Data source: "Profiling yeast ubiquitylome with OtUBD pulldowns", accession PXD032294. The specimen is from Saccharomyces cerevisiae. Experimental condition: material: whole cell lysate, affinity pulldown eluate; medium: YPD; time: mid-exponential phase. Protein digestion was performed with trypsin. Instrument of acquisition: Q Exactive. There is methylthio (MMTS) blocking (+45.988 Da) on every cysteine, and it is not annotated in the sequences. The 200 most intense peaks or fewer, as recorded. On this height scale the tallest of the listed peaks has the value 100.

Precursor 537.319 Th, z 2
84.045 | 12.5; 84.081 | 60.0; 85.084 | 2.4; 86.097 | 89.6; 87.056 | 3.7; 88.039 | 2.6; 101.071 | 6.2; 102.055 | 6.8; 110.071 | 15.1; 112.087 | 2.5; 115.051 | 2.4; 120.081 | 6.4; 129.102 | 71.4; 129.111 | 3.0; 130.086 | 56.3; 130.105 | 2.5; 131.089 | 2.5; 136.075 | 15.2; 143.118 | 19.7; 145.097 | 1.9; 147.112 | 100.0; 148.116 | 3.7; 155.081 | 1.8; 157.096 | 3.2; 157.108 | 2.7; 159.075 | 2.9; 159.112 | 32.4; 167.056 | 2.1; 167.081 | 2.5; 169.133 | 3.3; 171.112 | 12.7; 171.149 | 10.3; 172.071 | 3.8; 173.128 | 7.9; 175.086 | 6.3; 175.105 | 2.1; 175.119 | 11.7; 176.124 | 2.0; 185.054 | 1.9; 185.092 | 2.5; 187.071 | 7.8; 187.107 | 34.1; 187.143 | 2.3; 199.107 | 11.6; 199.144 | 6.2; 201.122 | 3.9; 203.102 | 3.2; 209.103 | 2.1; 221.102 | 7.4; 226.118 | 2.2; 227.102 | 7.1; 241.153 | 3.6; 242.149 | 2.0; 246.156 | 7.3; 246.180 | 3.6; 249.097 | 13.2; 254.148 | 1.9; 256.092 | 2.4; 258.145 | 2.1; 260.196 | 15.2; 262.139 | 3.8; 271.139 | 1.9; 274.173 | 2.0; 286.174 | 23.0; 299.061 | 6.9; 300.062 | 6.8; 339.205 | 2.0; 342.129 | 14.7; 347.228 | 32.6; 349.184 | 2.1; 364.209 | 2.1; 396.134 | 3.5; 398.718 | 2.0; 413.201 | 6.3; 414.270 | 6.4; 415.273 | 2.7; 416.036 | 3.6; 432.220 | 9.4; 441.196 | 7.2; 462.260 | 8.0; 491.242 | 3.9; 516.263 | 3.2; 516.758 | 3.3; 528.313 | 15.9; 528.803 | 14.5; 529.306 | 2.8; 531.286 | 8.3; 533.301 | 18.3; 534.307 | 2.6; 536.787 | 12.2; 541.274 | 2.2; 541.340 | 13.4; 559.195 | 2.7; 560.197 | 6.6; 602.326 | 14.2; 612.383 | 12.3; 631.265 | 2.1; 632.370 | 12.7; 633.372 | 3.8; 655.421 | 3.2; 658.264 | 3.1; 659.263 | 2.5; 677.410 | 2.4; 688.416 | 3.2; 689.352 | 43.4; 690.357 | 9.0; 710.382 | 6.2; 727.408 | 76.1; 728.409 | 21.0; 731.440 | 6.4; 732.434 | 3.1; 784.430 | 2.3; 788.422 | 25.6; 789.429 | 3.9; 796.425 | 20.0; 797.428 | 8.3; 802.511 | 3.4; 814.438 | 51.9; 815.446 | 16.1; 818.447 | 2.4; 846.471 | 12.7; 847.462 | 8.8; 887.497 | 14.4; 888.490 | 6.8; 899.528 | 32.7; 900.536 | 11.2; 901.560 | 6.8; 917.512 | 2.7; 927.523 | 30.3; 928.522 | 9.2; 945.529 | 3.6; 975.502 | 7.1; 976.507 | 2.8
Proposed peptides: {"RVTALADSLK": 0.99}
Chemical formula: C46H84N14O15
Matched intensity: 58%
Bonds covered: 7 of 9
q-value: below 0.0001
From protein: Ribose-phosphate pyrophosphokinase 1 (PRS1, P32895)
Protein positions: 177-186
Protein's organism: Saccharomyces cerevisiae
Precursor neutral mass: 1072.623 Da
Marked peaks: 84.081 -> imm K-NH3; 85.084 -> imm K-NH3 isotope; 86.097 -> imm L/I; 88.039 -> imm D; 112.087 -> imm R-NH3; 129.102 -> y1-H2O; 129.111 -> a1; 130.086 -> y1-NH3; 130.105 -> y1-H2O isotope; 131.089 -> y1-NH3 isotope; 147.112 -> y1; 148.116 -> y1 isotope; 159.075 -> int(AD-CO); 173.128 -> int(VT-CO); 187.071 -> int(AD); 201.122 -> int(VT); 258.145 -> y5-H2O²⁺; 260.196 -> y2; 286.174 -> int(TAL); 347.228 -> y3; 364.209 -> b7²⁺; 398.718 -> b8-H2O²⁺; 462.260 -> y4; 516.263 -> y5-NH3; 528.313 -> prec-H2O²⁺; 528.803 -> prec-NH3²⁺; 529.306 -> prec-NH3²⁺ isotope; 533.301 -> y5; 534.307 -> y5 isotope; 541.340 -> b5; 612.383 -> b6; 710.382 -> b7-NH3; 727.408 -> b7; 728.409 -> b7 isotope; 796.425 -> b8-H2O; 797.428 -> b8-H2O isotope; 814.438 -> b8; 815.446 -> b8 isotope; 818.447 -> y8; 899.528 -> y9-H2O; 900.536 -> y9-H2O isotope; 917.512 -> y9; 927.523 -> b9; 928.522 -> b9 isotope